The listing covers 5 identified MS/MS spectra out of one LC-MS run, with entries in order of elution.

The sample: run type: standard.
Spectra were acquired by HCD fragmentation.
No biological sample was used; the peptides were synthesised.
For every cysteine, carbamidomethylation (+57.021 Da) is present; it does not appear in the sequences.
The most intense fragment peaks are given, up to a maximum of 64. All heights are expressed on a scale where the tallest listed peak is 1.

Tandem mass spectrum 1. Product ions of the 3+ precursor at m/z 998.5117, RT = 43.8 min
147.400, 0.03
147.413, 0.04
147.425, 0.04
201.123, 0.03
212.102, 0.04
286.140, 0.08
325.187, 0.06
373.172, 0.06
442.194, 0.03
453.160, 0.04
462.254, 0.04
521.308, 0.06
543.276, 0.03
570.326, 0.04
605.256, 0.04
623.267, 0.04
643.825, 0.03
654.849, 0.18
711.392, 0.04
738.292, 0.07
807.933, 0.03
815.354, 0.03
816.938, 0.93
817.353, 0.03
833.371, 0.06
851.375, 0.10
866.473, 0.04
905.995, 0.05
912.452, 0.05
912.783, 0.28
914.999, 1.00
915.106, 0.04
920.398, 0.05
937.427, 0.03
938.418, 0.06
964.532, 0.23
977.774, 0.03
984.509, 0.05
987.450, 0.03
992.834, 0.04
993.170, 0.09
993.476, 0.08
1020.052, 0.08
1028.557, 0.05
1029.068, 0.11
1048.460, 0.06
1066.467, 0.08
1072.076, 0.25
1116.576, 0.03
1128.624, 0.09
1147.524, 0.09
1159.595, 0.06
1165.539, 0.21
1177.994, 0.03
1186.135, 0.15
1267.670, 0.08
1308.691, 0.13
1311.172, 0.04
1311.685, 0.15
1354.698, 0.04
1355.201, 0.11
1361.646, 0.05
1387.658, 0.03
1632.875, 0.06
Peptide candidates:
#1 DGLSSYDLSQVPVPNLPAGVHEAGKSVEK (firm, 99%)
Mass error: -0.3 ppm | Order not fixed by the main ion series: D1-L3, P14-N15, P17-V20, H21-K25, S26-K29
Fragment assignments:
147.400, 0.03 (?)
147.413, 0.04 (?)
147.425, 0.04 (?)
201.123, 0.03 (internal-LS)
212.102, 0.04 (internal-PN)
286.140, 0.08 (b3)
325.187, 0.06 (internal-QVP)
373.172, 0.06 (b4)
442.194, 0.03 (b5-H2O)
453.160, 0.04 (internal-SSYD)
462.254, 0.04 (y4)
521.308, 0.06 (internal-PVPNL)
543.276, 0.03 (?)
570.326, 0.04 (?)
605.256, 0.04 (b6-H2O)
623.267, 0.04 (b6)
643.825, 0.03 (?)
654.849, 0.18 (y13++)
711.392, 0.04 (y14++)
738.292, 0.07 (b7)
807.933, 0.03 (y16-H2O++)
815.354, 0.03 (?)
816.938, 0.93 (y16++)
817.353, 0.03 (?)
833.371, 0.06 (b8-H2O)
851.375, 0.10 (b8)
866.473, 0.04 (y17++)
905.995, 0.05 (y18-H2O++)
912.452, 0.05 (?)
912.783, 0.28 (?)
914.999, 1.00 (y18++)
915.106, 0.04 (?)
920.398, 0.05 (b9-H2O)
937.427, 0.03 (?)
938.418, 0.06 (b9)
964.532, 0.23 (y19++)
977.774, 0.03 (?)
984.509, 0.05 (y9)
987.450, 0.03 (?)
992.834, 0.04 (p-NH3+++)
993.170, 0.09 (p-NH3+++ 13C)
993.476, 0.08 (?)
1020.052, 0.08 (y20-NH3++)
1028.557, 0.05 (y20++)
1029.068, 0.11 (?)
1048.460, 0.06 (b10-H2O)
1066.467, 0.08 (b10)
1072.076, 0.25 (y21++)
1116.576, 0.03 (?)
1128.624, 0.09 (y22++)
1147.524, 0.09 (b11-H2O)
1159.595, 0.06 (?)
1165.539, 0.21 (b11)
1177.994, 0.03 (?)
1186.135, 0.15 (y23++)
1267.670, 0.08 (y24++)
1308.691, 0.13 (y13)
1311.172, 0.04 (y25++)
1311.685, 0.15 (?)
1354.698, 0.04 (y26++)
1355.201, 0.11 (y26++ 13C)
1361.646, 0.05 (b13)
1387.658, 0.03 (?)
1632.875, 0.06 (y16)

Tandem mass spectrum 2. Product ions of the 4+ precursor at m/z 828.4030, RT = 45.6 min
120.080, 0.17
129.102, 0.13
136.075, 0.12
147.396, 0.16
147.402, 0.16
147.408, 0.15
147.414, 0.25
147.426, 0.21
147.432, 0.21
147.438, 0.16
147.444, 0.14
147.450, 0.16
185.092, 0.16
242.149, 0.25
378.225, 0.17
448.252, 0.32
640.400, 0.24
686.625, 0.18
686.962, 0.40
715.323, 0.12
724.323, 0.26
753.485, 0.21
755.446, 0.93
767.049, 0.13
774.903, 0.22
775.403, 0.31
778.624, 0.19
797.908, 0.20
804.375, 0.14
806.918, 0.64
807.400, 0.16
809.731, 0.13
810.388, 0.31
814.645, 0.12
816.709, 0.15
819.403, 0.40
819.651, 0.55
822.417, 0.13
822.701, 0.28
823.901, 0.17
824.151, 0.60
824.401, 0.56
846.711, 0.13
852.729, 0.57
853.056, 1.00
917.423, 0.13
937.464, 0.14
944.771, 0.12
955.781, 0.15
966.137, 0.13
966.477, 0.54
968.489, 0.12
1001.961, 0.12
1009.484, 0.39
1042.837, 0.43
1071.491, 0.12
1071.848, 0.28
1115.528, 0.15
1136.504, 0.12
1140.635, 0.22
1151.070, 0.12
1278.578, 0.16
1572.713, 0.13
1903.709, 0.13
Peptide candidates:
#1 PSTESCCVAQARVQWCHLGSLQPPLPGFK (good, 90%)
Mass error: -0.5 ppm | Order not fixed by the main ion series: T3-E4, S5-H17, G19-Q22, P26-K29
Fragment assignments:
120.080, 0.17 (F immonium)
129.102, 0.13 (y1-H2O)
136.075, 0.12 (?)
147.396, 0.16 (?)
147.402, 0.16 (?)
147.408, 0.15 (?)
147.414, 0.25 (?)
147.426, 0.21 (?)
147.432, 0.21 (?)
147.438, 0.16 (?)
147.444, 0.14 (?)
147.450, 0.16 (?)
185.092, 0.16 (b2)
242.149, 0.25 (?)
378.225, 0.17 (y7++)
448.252, 0.32 (y4)
640.400, 0.24 (?)
686.625, 0.18 (b17+++)
686.962, 0.40 (b17+++ 13C)
715.323, 0.12 (?)
724.323, 0.26 (b18+++)
753.485, 0.21 (?)
755.446, 0.93 (y7)
767.049, 0.13 (?)
774.903, 0.22 (?)
775.403, 0.31 (?)
778.624, 0.19 (?)
797.908, 0.20 (?)
804.375, 0.14 (?)
806.918, 0.64 (?)
807.400, 0.16 (?)
809.731, 0.13 (?)
810.388, 0.31 (?)
814.645, 0.12 (?)
816.709, 0.15 (?)
819.403, 0.40 (?)
819.651, 0.55 (?)
822.417, 0.13 (?)
822.701, 0.28 (?)
823.901, 0.17 (p-H2O++++)
824.151, 0.60 (p-NH3++++)
824.401, 0.56 (p-NH3++++ 13C)
846.711, 0.13 (?)
852.729, 0.57 (?)
853.056, 1.00 (?)
917.423, 0.13 (b24+++)
937.464, 0.14 (?)
944.771, 0.12 (?)
955.781, 0.15 (?)
966.137, 0.13 (y25+++)
966.477, 0.54 (?)
968.489, 0.12 (?)
1001.961, 0.12 (?)
1009.484, 0.39 (?)
1042.837, 0.43 (y27+++)
1071.491, 0.12 (?)
1071.848, 0.28 (y28+++)
1115.528, 0.15 (?)
1136.504, 0.12 (?)
1140.635, 0.22 (y11)
1151.070, 0.12 (?)
1278.578, 0.16 (b22++)
1572.713, 0.13 (?)
1903.709, 0.13 (?)

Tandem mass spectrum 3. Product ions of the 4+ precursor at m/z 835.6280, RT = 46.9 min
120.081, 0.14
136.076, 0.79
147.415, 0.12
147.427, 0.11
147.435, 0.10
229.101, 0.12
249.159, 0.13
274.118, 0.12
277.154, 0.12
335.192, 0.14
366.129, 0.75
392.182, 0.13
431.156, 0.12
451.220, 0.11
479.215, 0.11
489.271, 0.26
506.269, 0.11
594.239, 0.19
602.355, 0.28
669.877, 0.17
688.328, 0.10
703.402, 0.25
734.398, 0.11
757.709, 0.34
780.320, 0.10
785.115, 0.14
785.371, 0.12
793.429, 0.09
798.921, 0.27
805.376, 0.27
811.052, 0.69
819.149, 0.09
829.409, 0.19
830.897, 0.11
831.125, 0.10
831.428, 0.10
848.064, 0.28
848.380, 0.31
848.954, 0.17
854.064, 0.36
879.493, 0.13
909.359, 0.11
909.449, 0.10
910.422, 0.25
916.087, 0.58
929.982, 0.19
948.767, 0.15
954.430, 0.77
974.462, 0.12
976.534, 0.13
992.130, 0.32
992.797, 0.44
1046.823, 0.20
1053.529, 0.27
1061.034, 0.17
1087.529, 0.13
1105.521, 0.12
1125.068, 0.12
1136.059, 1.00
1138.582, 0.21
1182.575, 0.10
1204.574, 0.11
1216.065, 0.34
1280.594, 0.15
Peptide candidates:
#1 SDYLDWECPNLEEHMQWKNSTLLDTSK (good, 90%)
Mass error: -0.9 ppm | Order not fixed by the main ion series: S1-D2, N10-E12, E13-D24, T25-K27
Fragment assignments:
120.081, 0.14 (?)
136.076, 0.79 (Y immonium)
147.415, 0.12 (?)
147.427, 0.11 (?)
147.435, 0.10 (?)
229.101, 0.12 (?)
249.159, 0.13 (internal-YL-CO)
274.118, 0.12 (?)
277.154, 0.12 (internal-YL)
335.192, 0.14 (y3)
366.129, 0.75 (b3)
392.182, 0.13 (internal-DYL)
431.156, 0.12 (internal-DWE)
451.220, 0.11 (a4)
479.215, 0.11 (b4)
489.271, 0.26 (?)
506.269, 0.11 (?)
594.239, 0.19 (b5)
602.355, 0.28 (?)
669.877, 0.17 (?)
688.328, 0.10 (?)
703.402, 0.25 (?)
734.398, 0.11 (?)
757.709, 0.34 (y19+++)
780.320, 0.10 (b6)
785.115, 0.14 (y25++++)
785.371, 0.12 (y25++++ 13C)
793.429, 0.09 (?)
798.921, 0.27 (?)
805.376, 0.27 (?)
811.052, 0.69 (y20+++)
819.149, 0.09 (?)
829.409, 0.19 (?)
830.897, 0.11 (?)
831.125, 0.10 (p-H2O++++)
831.428, 0.10 (?)
848.064, 0.28 (?)
848.380, 0.31 (?)
848.954, 0.17 (?)
854.064, 0.36 (y21+++)
879.493, 0.13 (?)
909.359, 0.11 (b7)
909.449, 0.10 (y15++)
910.422, 0.25 (?)
916.087, 0.58 (y22+++)
929.982, 0.19 (?)
948.767, 0.15 (?)
954.430, 0.77 (y23+++)
974.462, 0.12 (?)
976.534, 0.13 (?)
992.130, 0.32 (y24+++)
992.797, 0.44 (?)
1046.823, 0.20 (?)
1053.529, 0.27 (?)
1061.034, 0.17 (?)
1087.529, 0.13 (y18++)
1105.521, 0.12 (?)
1125.068, 0.12 (?)
1136.059, 1.00 (y19++)
1138.582, 0.21 (?)
1182.575, 0.10 (?)
1204.574, 0.11 (?)
1216.065, 0.34 (y20++)
1280.594, 0.15 (y21++)

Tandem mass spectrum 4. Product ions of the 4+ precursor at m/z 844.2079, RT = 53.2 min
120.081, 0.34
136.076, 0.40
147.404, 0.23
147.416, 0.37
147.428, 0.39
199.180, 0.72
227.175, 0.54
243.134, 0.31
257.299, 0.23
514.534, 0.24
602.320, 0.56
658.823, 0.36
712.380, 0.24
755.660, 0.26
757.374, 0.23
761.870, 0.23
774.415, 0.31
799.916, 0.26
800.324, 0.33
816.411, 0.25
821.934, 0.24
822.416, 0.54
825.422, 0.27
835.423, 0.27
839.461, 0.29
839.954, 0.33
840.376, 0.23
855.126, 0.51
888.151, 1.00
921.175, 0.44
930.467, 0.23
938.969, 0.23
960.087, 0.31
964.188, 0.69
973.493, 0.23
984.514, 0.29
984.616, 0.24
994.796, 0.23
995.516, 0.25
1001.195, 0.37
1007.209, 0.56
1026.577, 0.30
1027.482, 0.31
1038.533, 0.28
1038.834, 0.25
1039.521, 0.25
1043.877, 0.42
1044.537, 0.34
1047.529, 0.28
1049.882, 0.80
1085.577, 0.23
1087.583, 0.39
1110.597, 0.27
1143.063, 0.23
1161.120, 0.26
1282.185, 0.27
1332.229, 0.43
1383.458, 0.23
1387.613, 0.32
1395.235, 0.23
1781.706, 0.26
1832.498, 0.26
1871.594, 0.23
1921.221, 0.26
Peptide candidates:
#1 LLEQEVVEITEWHNEINIQNQSLLVVKR (good, 90%)
Mass error: -0.5 ppm | Order not fixed by the main ion series: E3-Q4, E8-I9, E11-R28
Fragment assignments:
120.081, 0.34 (?)
136.076, 0.40 (?)
147.404, 0.23 (?)
147.416, 0.37 (?)
147.428, 0.39 (?)
199.180, 0.72 (a2)
227.175, 0.54 (b2)
243.134, 0.31 (?)
257.299, 0.23 (?)
514.534, 0.24 (?)
602.320, 0.56 (?)
658.823, 0.36 (?)
712.380, 0.24 (b6)
755.660, 0.26 (?)
757.374, 0.23 (?)
761.870, 0.23 (?)
774.415, 0.31 (y19+++)
799.916, 0.26 (?)
800.324, 0.33 (?)
816.411, 0.25 (?)
821.934, 0.24 (?)
822.416, 0.54 (?)
825.422, 0.27 (?)
835.423, 0.27 (?)
839.461, 0.29 (?)
839.954, 0.33 (p-NH3++++)
840.376, 0.23 (?)
855.126, 0.51 (y21+++)
888.151, 1.00 (y22+++)
921.175, 0.44 (y23+++)
930.467, 0.23 (?)
938.969, 0.23 (?)
960.087, 0.31 (?)
964.188, 0.69 (y24+++)
973.493, 0.23 (?)
984.514, 0.29 (?)
984.616, 0.24 (?)
994.796, 0.23 (?)
995.516, 0.25 (?)
1001.195, 0.37 (?)
1007.209, 0.56 (?)
1026.577, 0.30 (?)
1027.482, 0.31 (?)
1038.533, 0.28 (?)
1038.834, 0.25 (?)
1039.521, 0.25 (?)
1043.877, 0.42 (?)
1044.537, 0.34 (?)
1047.529, 0.28 (?)
1049.882, 0.80 (y26+++)
1085.577, 0.23 (?)
1087.583, 0.39 (y27+++)
1110.597, 0.27 (y18++)
1143.063, 0.23 (?)
1161.120, 0.26 (y19++)
1282.185, 0.27 (y21++)
1332.229, 0.43 (?)
1383.458, 0.23 (?)
1387.613, 0.32 (?)
1395.235, 0.23 (?)
1781.706, 0.26 (?)
1832.498, 0.26 (?)
1871.594, 0.23 (?)
1921.221, 0.26 (?)

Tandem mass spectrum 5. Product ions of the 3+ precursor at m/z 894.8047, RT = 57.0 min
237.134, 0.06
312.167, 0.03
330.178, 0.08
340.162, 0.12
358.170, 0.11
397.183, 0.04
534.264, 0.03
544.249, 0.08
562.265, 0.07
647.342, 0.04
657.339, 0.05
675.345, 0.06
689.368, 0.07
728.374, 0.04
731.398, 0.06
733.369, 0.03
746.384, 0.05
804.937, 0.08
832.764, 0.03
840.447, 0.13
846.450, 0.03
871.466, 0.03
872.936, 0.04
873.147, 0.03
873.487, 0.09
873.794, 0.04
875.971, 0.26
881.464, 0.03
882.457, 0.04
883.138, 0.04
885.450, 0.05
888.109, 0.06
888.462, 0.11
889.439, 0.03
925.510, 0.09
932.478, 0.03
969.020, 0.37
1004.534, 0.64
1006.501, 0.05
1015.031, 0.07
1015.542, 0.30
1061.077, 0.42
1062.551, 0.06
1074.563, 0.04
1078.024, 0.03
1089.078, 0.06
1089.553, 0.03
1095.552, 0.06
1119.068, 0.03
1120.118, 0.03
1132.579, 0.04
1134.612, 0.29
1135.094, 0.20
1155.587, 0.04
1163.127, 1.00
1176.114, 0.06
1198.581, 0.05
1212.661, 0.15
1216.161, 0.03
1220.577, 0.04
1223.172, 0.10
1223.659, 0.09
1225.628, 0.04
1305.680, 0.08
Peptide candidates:
#1 GGGSVGFLASVAAFRPLPGFSPYNVSK (firm, 99%)
Mass error: -1.6 ppm | Order not fixed by the main ion series: G1-S4, P16-L17, P18-G19, F20-K27
Fragment assignments:
237.134, 0.06 (?)
312.167, 0.03 (?)
330.178, 0.08 (a5)
340.162, 0.12 (b5-H2O)
358.170, 0.11 (b5)
397.183, 0.04 (b6-H2O)
534.264, 0.03 (a7)
544.249, 0.08 (b7-H2O)
562.265, 0.07 (b7)
647.342, 0.04 (?)
657.339, 0.05 (b8-H2O)
675.345, 0.06 (b8)
689.368, 0.07 (b15++)
728.374, 0.04 (b9-H2O)
731.398, 0.06 (y13++)
733.369, 0.03 (?)
746.384, 0.05 (b9)
804.937, 0.08 (y14++)
832.764, 0.03 (?)
840.447, 0.13 (y15++)
846.450, 0.03 (?)
871.466, 0.03 (b19++)
872.936, 0.04 (?)
873.147, 0.03 (?)
873.487, 0.09 (?)
873.794, 0.04 (?)
875.971, 0.26 (y16++)
881.464, 0.03 (?)
882.457, 0.04 (?)
883.138, 0.04 (?)
885.450, 0.05 (?)
888.109, 0.06 (?)
888.462, 0.11 (?)
889.439, 0.03 (?)
925.510, 0.09 (y17++)
932.478, 0.03 (b11)
969.020, 0.37 (y18++)
1004.534, 0.64 (y19++)
1006.501, 0.05 (?)
1015.031, 0.07 (?)
1015.542, 0.30 (?)
1061.077, 0.42 (y20++)
1062.551, 0.06 (?)
1074.563, 0.04 (b13)
1078.024, 0.03 (?)
1089.078, 0.06 (?)
1089.553, 0.03 (?)
1095.552, 0.06 (y10)
1119.068, 0.03 (?)
1120.118, 0.03 (?)
1132.579, 0.04 (?)
1134.612, 0.29 (y21++)
1135.094, 0.20 (?)
1155.587, 0.04 (?)
1163.127, 1.00 (y22++)
1176.114, 0.06 (?)
1198.581, 0.05 (?)
1212.661, 0.15 (y23++)
1216.161, 0.03 (?)
1220.577, 0.04 (?)
1223.172, 0.10 (?)
1223.659, 0.09 (?)
1225.628, 0.04 (?)
1305.680, 0.08 (y12)